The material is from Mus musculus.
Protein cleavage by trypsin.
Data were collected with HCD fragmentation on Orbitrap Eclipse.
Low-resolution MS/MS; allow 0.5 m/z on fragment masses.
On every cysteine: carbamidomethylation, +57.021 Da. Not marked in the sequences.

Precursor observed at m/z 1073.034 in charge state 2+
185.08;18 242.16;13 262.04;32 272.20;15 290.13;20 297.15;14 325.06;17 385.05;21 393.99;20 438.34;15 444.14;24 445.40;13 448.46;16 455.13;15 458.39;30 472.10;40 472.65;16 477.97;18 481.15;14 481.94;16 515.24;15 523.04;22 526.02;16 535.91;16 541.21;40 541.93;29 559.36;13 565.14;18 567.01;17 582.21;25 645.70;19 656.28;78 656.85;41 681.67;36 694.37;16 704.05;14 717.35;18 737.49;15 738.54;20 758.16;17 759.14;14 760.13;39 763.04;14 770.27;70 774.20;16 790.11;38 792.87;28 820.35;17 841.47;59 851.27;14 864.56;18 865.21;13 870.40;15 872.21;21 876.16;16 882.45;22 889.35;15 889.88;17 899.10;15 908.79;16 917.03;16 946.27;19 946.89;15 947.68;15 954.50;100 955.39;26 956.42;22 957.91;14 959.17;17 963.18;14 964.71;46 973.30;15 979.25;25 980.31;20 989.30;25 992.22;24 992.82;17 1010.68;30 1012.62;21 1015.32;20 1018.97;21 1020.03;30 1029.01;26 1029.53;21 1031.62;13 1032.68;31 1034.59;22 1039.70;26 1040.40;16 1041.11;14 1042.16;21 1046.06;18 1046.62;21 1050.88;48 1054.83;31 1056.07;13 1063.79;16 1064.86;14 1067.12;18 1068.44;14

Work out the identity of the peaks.
242.16 b3 | 262.04 y2 | 472.10 y4 | 559.36 y5 | 656.28 y6 | 717.35 b8 | 770.27 y7 | 841.47 y8 | 954.50 y9 | 955.39 y9 13C

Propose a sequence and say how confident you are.
- AGISTTSVCEGQIANPSPISR (99%)

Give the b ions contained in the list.
b3 and b8.

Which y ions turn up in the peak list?
y2, y4, y5, y6, y7, y8 and y9.